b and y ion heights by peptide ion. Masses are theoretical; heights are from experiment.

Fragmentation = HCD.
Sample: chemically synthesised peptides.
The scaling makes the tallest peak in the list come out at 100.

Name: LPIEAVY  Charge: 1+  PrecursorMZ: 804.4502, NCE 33
182.081 → 7 [y1]
211.144 → 93 [b2]
281.150 → 10 [y2]
324.228 → 24 [b3]
453.271 → 76 [b4]
481.229 → 4 [y4]
524.308 → 100 [b5]
623.376 → 33 [b6]
691.366 → 7 [y6]

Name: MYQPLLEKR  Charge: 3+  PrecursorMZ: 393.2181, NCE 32
175.119 → 42 [y1]
273.174 → 4 [y4++]
295.111 → 6 [b2]
303.214 → 55 [y2]
329.716 → 5 [y5++]
378.242 → 28 [y6++]
423.170 → 6 [b3]
432.257 → 37 [y3]
520.222 → 1 [b4]
545.341 → 59 [y4]
658.425 → 38 [y5]
755.477 → 100 [y6]

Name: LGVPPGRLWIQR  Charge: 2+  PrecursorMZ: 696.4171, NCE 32
171.113 → 18 [b2]
175.119 → 73 [y1]
270.181 → 16 [b3]
303.178 → 6 [y2]
367.234 → 4 [b4]
416.262 → 4 [y3]
561.830 → 100 [y9++]
602.341 → 6 [y4]
611.364 → 8 [y10++]
639.875 → 6 [y11++]
677.409 → 6 [b7]
715.425 → 12 [y5]
1025.600 → 8 [y8]
1089.657 → 8 [b10]
1122.653 → 8 [y9]
1217.715 → 22 [b11]

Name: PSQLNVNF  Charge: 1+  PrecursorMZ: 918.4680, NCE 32
185.092 → 9 [b2]
280.129 → 13 [y2]
313.151 → 100 [b3]
426.235 → 56 [b4]
540.278 → 63 [b5]
639.346 → 60 [b6]
753.389 → 13 [b7]

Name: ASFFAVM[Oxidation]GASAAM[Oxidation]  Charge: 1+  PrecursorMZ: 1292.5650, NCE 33
166.053 → 72 [y1]
237.090 → 100 [y2]
306.145 → 38 [b3]
308.127 → 33 [y3]
395.159 → 46 [y4]
453.213 → 92 [b4]
523.218 → 26 [y6]
524.250 → 84 [b5]
623.319 → 42 [b6]
670.253 → 34 [y7]
827.376 → 18 [b8]

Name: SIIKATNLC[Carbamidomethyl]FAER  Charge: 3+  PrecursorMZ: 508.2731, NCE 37
175.119 → 54 [y1]
201.123 → 29 [b2]
304.162 → 10 [y2]
314.207 → 3 [b3]
375.199 → 41 [y3]
398.195 → 8 [y6++]
513.340 → 12 [b5]
522.267 → 100 [y4]
605.306 → 3 [y10++]
614.387 → 4 [b6]
682.298 → 71 [y5]
728.430 → 22 [b7]
795.382 → 10 [y6]
909.425 → 4 [y7]
1010.472 → 10 [y8]
1081.510 → 24 [y9]

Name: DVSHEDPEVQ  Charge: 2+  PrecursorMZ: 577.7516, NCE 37
147.076 → 37 [y1]
215.103 → 3 [b2]
246.145 → 8 [y2]
342.135 → 4 [b6++]
390.662 → 2 [b7++]
439.194 → 20 [b4]
455.183 → 1 [b8++]
568.236 → 37 [b5]
683.263 → 100 [b6]
780.316 → 14 [b7]
909.358 → 81 [b8]
1008.427 → 8 [b9]

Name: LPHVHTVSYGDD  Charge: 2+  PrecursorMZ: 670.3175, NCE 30
134.045 → 65 [y1]
211.144 → 27 [b2]
249.072 → 100 [y2]
306.093 → 86 [y3]
343.193 → 16 [b6++]
348.203 → 18 [b3]
392.727 → 28 [b7++]
436.243 → 53 [b8++]
447.271 → 23 [b4]
469.157 → 71 [y4]
496.720 → 10 [y9++]
517.775 → 24 [b9++]
546.285 → 28 [b10++]
565.249 → 41 [y10++]
584.330 → 26 [b5]
603.799 → 71 [b11++]
613.775 → 54 [y11++]
655.257 → 8 [y6]
685.378 → 26 [b6]
756.305 → 9 [y7]
784.446 → 58 [b7]
871.478 → 61 [b8]
893.364 → 21 [y8]
992.432 → 10 [y9]
1034.542 → 22 [b9]
1091.563 → 22 [b10]
1129.491 → 27 [y10]
1226.544 → 9 [y11]

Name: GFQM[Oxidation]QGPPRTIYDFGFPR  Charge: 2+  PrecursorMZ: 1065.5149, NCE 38
175.119 → 14 [y1]
205.097 → 9 [b2]
272.172 → 17 [y2]
333.156 → 9 [b3]
419.240 → 3 [y3]
476.262 → 8 [y4]
480.191 → 2 [b4]
623.330 → 100 [y5]
733.383 → 6 [y12++]
738.357 → 5 [y6]
761.894 → 4 [y13++]
825.923 → 3 [y14++]
901.420 → 7 [y7]
1014.504 → 7 [y8]
1015.478 → 2 [b9]
1115.552 → 7 [y9]

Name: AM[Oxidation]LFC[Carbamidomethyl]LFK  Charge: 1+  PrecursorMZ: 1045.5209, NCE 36
147.113 → 15 [y1]
219.080 → 85 [b2]
294.181 → 49 [y2]
332.164 → 100 [b3]
407.265 → 42 [y3]
479.232 → 30 [b4]
567.296 → 93 [y4]
639.263 → 12 [b5]
714.364 → 58 [y5]
752.347 → 10 [b6]
827.448 → 29 [y6]